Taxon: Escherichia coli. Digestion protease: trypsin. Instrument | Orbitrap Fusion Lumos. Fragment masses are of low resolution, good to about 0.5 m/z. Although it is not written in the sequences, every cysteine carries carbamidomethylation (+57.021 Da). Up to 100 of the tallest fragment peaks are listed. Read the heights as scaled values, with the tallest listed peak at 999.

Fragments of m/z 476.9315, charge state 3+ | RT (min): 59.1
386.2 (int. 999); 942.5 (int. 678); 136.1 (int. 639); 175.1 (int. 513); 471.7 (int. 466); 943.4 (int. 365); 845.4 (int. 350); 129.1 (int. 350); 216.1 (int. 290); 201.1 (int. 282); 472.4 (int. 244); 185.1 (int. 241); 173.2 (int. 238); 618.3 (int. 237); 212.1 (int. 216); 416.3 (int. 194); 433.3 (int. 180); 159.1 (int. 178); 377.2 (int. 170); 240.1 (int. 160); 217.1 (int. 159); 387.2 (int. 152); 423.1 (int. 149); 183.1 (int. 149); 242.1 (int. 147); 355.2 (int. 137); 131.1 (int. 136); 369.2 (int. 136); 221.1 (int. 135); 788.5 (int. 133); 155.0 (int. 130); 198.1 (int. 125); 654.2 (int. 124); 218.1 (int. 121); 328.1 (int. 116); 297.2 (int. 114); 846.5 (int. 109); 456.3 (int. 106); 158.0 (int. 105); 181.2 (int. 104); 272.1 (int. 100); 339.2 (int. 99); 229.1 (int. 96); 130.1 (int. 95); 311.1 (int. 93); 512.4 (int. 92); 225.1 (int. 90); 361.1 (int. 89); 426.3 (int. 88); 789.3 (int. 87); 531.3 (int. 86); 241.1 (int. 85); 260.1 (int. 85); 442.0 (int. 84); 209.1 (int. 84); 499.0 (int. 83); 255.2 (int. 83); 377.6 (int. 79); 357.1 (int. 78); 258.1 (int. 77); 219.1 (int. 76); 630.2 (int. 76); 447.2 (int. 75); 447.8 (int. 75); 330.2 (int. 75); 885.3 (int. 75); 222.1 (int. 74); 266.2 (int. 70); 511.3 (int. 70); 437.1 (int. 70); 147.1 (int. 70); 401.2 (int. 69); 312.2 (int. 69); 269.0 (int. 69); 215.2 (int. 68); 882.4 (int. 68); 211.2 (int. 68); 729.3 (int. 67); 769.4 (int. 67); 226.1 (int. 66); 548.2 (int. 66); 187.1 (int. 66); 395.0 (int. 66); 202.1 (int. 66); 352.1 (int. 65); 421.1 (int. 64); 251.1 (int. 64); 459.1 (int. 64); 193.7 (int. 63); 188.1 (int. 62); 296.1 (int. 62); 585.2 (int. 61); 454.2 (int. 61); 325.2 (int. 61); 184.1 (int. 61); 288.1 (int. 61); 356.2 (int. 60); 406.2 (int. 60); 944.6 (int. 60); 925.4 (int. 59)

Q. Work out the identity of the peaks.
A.
mz,ion
175.1,y1 +R
288.1,y2 +L
416.3,y3 +K
531.3,y4 +D
266.2,y4^2+
618.3,y5 +S
788.5,y7 +GL
395.0,y7^2+
845.4,y8 +G
423.1,y8^2+
942.5,y9 +P
471.7,y9^2+
201.1,b2 +IS
272.1,b3 +A
406.2,b9^2+
158.0,y1-NH3
183.1,b2-H2O
355.2,b4-H2O
173.2,a2
789.3,y7 isotope
846.5,y8 isotope
943.4,y9 isotope

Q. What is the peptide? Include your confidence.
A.
- ISATNPGGLSDKLR, probability 99%

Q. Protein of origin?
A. Methylated-DNA--protein-cysteine methyltransferase (ogt, P0AFH0), residues 54 to 67.

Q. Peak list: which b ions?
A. b2, b3 and b9.